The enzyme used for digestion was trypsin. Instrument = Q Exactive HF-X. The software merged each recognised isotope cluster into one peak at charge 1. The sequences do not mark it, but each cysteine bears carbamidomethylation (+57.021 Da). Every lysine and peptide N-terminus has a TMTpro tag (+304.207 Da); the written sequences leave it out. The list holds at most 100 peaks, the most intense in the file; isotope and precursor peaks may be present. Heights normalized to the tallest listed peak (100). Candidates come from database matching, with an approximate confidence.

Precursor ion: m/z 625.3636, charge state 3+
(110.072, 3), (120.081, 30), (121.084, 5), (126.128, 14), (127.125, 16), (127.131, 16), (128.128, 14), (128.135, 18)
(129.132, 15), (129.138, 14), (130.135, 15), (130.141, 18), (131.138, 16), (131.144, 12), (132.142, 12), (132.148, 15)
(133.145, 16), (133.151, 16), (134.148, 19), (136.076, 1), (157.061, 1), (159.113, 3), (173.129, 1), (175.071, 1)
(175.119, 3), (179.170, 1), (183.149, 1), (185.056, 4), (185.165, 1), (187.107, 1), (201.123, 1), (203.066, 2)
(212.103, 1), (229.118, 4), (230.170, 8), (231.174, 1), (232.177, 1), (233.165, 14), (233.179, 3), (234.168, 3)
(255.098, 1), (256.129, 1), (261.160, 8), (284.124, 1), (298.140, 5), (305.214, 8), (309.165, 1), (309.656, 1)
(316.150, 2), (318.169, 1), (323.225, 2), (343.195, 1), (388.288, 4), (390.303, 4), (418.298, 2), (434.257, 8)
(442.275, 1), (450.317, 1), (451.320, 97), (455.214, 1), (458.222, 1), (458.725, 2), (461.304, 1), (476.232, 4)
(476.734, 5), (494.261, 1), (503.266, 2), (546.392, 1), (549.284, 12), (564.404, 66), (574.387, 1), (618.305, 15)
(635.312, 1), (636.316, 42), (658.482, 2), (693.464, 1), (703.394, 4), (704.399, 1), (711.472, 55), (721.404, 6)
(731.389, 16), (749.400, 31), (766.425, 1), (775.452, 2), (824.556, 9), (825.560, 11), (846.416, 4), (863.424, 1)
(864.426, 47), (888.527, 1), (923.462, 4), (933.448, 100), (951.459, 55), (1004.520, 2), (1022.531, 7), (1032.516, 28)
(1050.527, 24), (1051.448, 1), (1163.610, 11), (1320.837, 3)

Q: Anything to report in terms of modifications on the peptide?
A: No, there is none to report.

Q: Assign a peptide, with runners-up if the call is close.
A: EDSLDSVLFLK
P(correct): 99%

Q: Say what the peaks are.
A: 120.081 = imm F, 121.084 = imm F isotope, 126.128 = tag reporter, 127.125 = tag reporter, 127.131 = tag reporter, 128.128 = tag reporter, 128.135 = tag reporter, 129.132 = tag reporter, 129.138 = tag reporter, 130.135 = tag reporter, 130.141 = tag reporter, 131.138 = tag reporter, 131.144 = tag reporter, 132.142 = tag reporter, 132.148 = tag reporter, 133.145 = tag reporter, 133.151 = tag reporter, 134.148 = tag reporter, 159.113 = int(SV-CO), 173.129 = int(SL-CO), 175.071 = int(DS-CO), 185.056 = int(DS-H2O), 187.107 = int(SV), 201.123 = int(SL), 203.066 = int(DS), 229.118 = int(LD), 233.165 = int(LF-CO), 234.168 = int(LF-CO) isotope, 261.160 = int(LF), 298.140 = int(DSL-H2O), 305.214 = cleaved tag, 316.150 = int(DSL), 434.257 = b1, 451.320 = y1, 546.392 = y2-H2O, 549.284 = b2, 564.404 = y2, 618.305 = b3-H2O, 636.316 = b3, 693.464 = y3-H2O, 711.472 = y3, 721.404 = a4, 731.389 = b4-H2O, 749.400 = b4, 824.556 = y4, 846.416 = b5-H2O, 864.426 = b5, 923.462 = a6, 933.448 = b6-H2O, 951.459 = b6, 1022.531 = a7, 1032.516 = b7-H2O, 1050.527 = b7, 1163.610 = b8

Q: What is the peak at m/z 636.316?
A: Peak m/z 636.316 -> b3: the first 3 residues (EDS), charge 1+.

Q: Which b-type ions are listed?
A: b1, b2, b3, b4, b5, b6, b7 and b8.

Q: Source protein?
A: Cullin-4B (CUL4B, A0A9F2R4H9), residues 272 to 282.